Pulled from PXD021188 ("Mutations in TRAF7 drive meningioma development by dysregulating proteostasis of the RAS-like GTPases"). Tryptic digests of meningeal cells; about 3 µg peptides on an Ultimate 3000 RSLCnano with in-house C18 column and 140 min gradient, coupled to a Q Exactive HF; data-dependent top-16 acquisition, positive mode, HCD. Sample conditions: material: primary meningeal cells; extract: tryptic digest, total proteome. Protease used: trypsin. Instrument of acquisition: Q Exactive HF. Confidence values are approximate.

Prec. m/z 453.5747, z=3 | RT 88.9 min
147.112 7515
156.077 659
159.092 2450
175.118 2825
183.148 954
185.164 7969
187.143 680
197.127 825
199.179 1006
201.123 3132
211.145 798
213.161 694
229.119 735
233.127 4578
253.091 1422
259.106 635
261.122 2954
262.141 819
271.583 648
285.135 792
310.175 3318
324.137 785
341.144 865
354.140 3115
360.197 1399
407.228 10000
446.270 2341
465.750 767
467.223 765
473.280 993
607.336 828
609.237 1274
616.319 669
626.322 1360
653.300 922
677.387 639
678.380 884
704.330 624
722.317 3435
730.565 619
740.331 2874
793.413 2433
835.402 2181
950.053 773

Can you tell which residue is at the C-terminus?
The residue is lysine (K).

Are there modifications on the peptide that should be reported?
Modifications to report: none.

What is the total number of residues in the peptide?
Residue count: 11.

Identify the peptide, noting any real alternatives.
VLTDHWSIPYK
Confidence in the match: confident

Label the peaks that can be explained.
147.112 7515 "y1"
156.077 659 "?"
159.092 2450 "imm. W"
175.118 2825 "?"
183.148 954 "int IP-28"
185.164 7969 "a2"
187.143 680 "?"
197.127 825 "?"
199.179 1006 "?"
201.123 3132 "int SI"
211.145 798 "int IP"
213.161 694 "b2"
229.119 735 "?"
233.127 4578 "int PY-28"
253.091 1422 "int DH"
259.106 635 "?"
261.122 2954 "int PY"
262.141 819 "?"
271.583 648 "?"
285.135 792 "?"
310.175 3318 "y2"
324.137 785 "?"
341.144 865 "?"
354.140 3115 "int TDH"
360.197 1399 "?"
407.228 10000 "y3"
446.270 2341 "?"
465.750 767 "y7^2"
467.223 765 "int LTDH"
473.280 993 "?"
607.336 828 "y5"
609.237 1274 "?"
616.319 669 "?"
626.322 1360 "?"
653.300 922 "?"
677.387 639 "?"
678.380 884 "?"
704.330 624 "?"
722.317 3435 "?"
730.565 619 "?"
740.331 2874 "?"
793.413 2433 "y6"
835.402 2181 "?"
950.053 773 "?"

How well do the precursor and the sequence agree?
The calculated m/z equals 453.5750; accordingly, the error equals -0.6 ppm.

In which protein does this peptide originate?
Ubiquitin carboxyl-terminal hydrolase 24 (USP24, Q9UPU5), residues 135 to 145.